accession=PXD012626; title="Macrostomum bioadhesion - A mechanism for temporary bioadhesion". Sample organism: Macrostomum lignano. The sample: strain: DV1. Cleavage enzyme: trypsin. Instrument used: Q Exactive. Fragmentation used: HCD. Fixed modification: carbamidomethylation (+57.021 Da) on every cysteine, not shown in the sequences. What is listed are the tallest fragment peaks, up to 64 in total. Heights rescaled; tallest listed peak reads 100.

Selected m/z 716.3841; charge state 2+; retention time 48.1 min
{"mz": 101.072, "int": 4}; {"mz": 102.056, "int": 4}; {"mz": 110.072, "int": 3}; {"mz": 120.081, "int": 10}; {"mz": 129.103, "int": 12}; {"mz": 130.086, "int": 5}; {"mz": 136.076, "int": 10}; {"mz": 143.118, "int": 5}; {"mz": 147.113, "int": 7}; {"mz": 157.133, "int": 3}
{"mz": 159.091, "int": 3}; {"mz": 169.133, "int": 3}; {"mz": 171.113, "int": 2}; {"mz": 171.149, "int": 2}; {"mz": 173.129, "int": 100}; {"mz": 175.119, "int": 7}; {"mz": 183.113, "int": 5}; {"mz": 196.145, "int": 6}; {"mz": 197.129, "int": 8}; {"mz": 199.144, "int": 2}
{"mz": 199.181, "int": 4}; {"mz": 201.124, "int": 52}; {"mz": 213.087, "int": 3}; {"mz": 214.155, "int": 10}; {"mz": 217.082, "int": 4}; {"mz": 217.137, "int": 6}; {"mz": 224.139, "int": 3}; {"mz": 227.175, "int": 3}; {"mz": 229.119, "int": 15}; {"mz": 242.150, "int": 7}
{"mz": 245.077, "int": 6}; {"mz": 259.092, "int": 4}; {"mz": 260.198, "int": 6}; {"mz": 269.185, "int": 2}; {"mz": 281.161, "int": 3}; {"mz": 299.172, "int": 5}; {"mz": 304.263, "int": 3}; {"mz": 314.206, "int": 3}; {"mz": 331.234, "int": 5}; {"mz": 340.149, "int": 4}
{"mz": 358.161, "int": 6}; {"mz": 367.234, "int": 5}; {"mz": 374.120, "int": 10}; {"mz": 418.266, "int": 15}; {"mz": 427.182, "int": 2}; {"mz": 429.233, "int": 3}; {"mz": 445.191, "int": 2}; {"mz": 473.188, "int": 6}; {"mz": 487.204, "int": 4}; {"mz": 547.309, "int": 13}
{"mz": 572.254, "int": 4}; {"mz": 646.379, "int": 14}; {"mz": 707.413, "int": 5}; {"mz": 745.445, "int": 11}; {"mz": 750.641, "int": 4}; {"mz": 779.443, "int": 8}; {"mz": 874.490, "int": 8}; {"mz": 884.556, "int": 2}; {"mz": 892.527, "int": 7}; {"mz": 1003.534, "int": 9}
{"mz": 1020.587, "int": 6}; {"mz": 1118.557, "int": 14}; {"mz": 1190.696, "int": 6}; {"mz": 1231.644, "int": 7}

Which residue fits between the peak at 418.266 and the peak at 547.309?
The spacing comes out at 129.043. That corresponds to glutamate (E), residue mass 129.043.

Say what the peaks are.
147.11 is y(1) +K, 260.20 is y(2) +L, 331.23 is y(3) +A, 418.27 is y(4) +S, 547.31 is y(5) +E, 646.38 is y(6) +V, 745.45 is y(7) +V, 874.49 is y(8) +E, 1003.53 is y(9) +E, 1118.56 is y(10) +D, 1231.64 is y(11) +L, 201.12 is b(2) +SL, 314.21 is b(3) +L, 429.23 is b(4) +D, 129.10 is y(1)-H2O, 130.09 is y(1)-NH3, 183.11 is b(2)-H2O, 173.13 is a(2), 171.15 is internal VV-CO, 199.14 is internal VV, 199.18 is internal LL-CO, 217.08 is internal ES, 227.18 is internal LL, 229.12 is internal LD, 245.08 is internal DE, 259.09 is internal EE, 340.15 is internal LDE-H2O, 358.16 is internal LDE, 374.12 is internal DEE, 473.19 is internal DEEV, 487.20 is internal LDEE, 102.06 is imm. E

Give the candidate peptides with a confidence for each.
1. SLLDEEVVESALK (prob. 99%)
Probably mixed in: QLGLQINTIYLR, 2+, precursor 716.42. Ions: 175.12 is y(1), 242.15 is b(2), 299.17 is b(3), 779.44 is y(6), 892.53 is y(7), 1020.59 is y(8), 1190.70 is y(10)